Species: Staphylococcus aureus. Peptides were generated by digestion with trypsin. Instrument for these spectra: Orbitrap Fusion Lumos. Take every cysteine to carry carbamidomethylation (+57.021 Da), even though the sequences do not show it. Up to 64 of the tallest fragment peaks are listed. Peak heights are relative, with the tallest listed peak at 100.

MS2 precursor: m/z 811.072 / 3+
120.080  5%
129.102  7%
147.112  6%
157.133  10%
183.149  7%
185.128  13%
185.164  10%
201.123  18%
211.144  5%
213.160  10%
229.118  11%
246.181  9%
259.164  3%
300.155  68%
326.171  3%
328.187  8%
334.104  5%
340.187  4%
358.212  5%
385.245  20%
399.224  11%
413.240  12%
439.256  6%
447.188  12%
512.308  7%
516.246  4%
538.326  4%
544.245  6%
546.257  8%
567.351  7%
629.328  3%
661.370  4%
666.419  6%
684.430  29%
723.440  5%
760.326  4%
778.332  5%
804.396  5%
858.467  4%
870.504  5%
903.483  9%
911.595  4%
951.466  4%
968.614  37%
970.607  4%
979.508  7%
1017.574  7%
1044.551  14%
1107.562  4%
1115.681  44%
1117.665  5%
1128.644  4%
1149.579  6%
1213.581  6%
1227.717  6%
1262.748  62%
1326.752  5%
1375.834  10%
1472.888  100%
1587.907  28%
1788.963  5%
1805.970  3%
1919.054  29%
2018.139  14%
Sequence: M[Oxidation]ETVETAIITISM[Oxidation]GEGISEIFK 60%
Ions assigned:
120.080  5% immonium F
129.102  7% y1-H2O
147.112  6% y1
157.133  10% unknown
183.149  7% unknown
185.128  13% unknown
185.164  10% unknown
201.123  18% unknown
211.144  5% unknown
213.160  10% unknown
229.118  11% unknown
246.181  9% unknown
259.164  3% unknown
300.155  68% unknown
326.171  3% unknown
328.187  8% unknown
334.104  5% unknown
340.187  4% unknown
358.212  5% unknown
385.245  20% unknown
399.224  11% unknown
413.240  12% unknown
439.256  6% unknown
447.188  12% unknown
512.308  7% unknown
516.246  4% unknown
538.326  4% unknown
544.245  6% unknown
546.257  8% unknown
567.351  7% unknown
629.328  3% unknown
661.370  4% unknown
666.419  6% unknown
684.430  29% unknown
723.440  5% unknown
760.326  4% b7-H2O
778.332  5% b7
804.396  5% unknown
858.467  4% unknown
870.504  5% unknown
903.483  9% unknown
911.595  4% unknown
951.466  4% unknown
968.614  37% unknown
970.607  4% unknown
979.508  7% y9
1017.574  7% unknown
1044.551  14% unknown
1107.562  4% unknown
1115.681  44% unknown
1117.665  5% unknown
1128.644  4% unknown
1149.579  6% y11-CH4SO
1213.581  6% y11
1227.717  6% unknown
1262.748  62% unknown
1326.752  5% unknown
1375.834  10% unknown
1472.888  100% unknown
1587.907  28% unknown
1788.963  5% unknown
1805.970  3% unknown
1919.054  29% unknown
2018.139  14% unknown